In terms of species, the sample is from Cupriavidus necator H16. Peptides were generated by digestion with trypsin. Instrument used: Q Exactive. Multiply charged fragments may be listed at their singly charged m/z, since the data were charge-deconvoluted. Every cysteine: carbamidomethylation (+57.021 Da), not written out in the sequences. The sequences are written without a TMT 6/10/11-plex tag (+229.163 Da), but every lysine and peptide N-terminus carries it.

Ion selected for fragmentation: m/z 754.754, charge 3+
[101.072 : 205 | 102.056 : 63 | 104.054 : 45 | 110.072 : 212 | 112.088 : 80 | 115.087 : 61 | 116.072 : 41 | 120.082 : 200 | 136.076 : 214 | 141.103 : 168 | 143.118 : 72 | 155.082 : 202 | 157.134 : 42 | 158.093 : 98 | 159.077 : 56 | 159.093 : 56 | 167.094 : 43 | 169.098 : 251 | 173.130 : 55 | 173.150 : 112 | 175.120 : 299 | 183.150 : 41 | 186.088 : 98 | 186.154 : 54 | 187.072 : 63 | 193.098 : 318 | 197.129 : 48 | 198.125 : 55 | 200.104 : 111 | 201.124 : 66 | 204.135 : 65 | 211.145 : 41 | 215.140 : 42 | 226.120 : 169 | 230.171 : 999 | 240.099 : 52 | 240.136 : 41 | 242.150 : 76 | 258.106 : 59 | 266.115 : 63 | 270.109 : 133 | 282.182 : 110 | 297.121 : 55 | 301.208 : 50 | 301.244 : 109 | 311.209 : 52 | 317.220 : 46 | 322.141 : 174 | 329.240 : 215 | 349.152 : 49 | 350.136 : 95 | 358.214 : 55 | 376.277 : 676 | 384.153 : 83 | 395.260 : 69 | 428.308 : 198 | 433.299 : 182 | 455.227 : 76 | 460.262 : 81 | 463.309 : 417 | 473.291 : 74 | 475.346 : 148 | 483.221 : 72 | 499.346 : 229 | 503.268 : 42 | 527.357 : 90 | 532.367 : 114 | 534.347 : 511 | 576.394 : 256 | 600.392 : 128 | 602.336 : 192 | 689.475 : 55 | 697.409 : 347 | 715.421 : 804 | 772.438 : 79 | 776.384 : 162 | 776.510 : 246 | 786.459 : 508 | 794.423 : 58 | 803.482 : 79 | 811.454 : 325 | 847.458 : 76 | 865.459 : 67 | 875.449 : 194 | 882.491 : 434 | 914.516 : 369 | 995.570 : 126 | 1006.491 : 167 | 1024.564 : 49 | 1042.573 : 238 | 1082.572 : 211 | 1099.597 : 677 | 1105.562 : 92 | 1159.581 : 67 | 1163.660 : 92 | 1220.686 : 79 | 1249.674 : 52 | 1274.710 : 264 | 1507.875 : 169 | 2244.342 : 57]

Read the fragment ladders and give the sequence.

Precursor m/z 754.754 at 3+ works out to 2261.240 Da neutral mass.

y ions, from the C-terminus, starting at water plus a proton (19.018):
y1 376.277: +357.259 = K(+229.16)
y2 463.309: +87.032 = S
y3 534.347: +71.038 = A
y4 697.409: +163.062 = Y
y5 811.454: +114.045 = N
y6 882.491: +71.037 = A
y7 995.570: +113.079 = L/I
y9 1163.660: +168.090 = tentatively A + P, order unknown
y10 1220.686: +57.026 = G
From the last y ion to the intact peptide (MH+): 1041.56 = unidentified residues

Starting from a proton (1.007), the b series reads from the N-terminus:
b1 329.240: +328.233 = V with the terminal +229.16
b2 428.308: +99.068 = V
b3 499.346: +71.038 = A
b4 600.392: +101.046 = T
b5 715.421: +115.029 = D
b6 786.459: +71.038 = A
b7 914.516: +128.057 = Q
b8 1042.573: +128.057 = Q
b9 1099.597: +57.024 = G

Putting the steps together: VVATDAQQG{168.090}LANYASK. This is not a full sequence. L stands for leucine or isoleucine, which have the same mass.

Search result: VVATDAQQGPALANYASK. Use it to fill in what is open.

Gap 168.090 -> PA (168.090)
The whole peptide comes to 2261.242 Da, against 2261.240 measured.

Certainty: 0.99
Annotated peaks: imm Q 101.072; imm Y 136.076; internal PA-CO 141.103; internal GP 155.082; internal QG-CO 158.093; internal AS 159.077; internal PA 169.098; internal QG 186.088; internal DA 187.072; internal AQ 200.104; internal GPA 226.120; tag ion 230.171; internal PAL 282.182; a1 301.244; internal YAS 322.141; b1 329.240; internal ANY 349.152; y1 376.277; b2 428.308; y2 463.309; b3 499.346; y3 534.347; b4 600.392; y10-NH3++ 602.336; y4 697.409; b5 715.421; b6 786.459; y5-NH3 794.423; y5 811.454; y6-NH3 865.459; y6 882.491; b7 914.516; y7 995.570; b8-H2O 1024.564; b8 1042.573; b9-NH3 1082.572; b9 1099.597; y9 1163.660; y10 1220.686; b11-H2O 1249.674